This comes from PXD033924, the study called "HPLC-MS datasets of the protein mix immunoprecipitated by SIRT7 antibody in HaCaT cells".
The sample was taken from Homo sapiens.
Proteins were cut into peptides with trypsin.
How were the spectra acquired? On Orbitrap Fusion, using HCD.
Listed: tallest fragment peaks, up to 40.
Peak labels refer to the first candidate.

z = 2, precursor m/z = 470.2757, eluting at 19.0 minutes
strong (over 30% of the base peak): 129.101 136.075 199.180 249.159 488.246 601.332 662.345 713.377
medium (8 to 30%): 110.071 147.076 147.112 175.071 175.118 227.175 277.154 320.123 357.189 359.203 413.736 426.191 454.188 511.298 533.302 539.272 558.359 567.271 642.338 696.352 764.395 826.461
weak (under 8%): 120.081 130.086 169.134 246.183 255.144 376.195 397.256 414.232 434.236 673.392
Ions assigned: 147.112 -> y1 +K, 397.256 -> y3 +HL, 511.298 -> y4 +N, 642.338 -> y5 +M, 713.377 -> y6 +A, 357.189 -> y6^2, 826.461 -> y7 +L, 413.736 -> y7^2, 227.175 -> b2 +IL, 129.101 -> y1-H2O, 130.086 -> y1-NH3, 696.352 -> y6-NH3, 662.345 -> b6-H2O, 199.180 -> a2, 454.188 -> AMNH internal, 110.071 -> imm(H)
Putative IDs: {"ILAMNHLK": "99%"}
Formula: C42H74N12O10S
Theoretical neutral mass: 938.5372 Da
Share of listed intensity explained: 48%
Bond coverage: 6 of 7
Taxon: Homo sapiens
Neutral mass: 938.537 Da
Residues the ladder does not order: H6-L7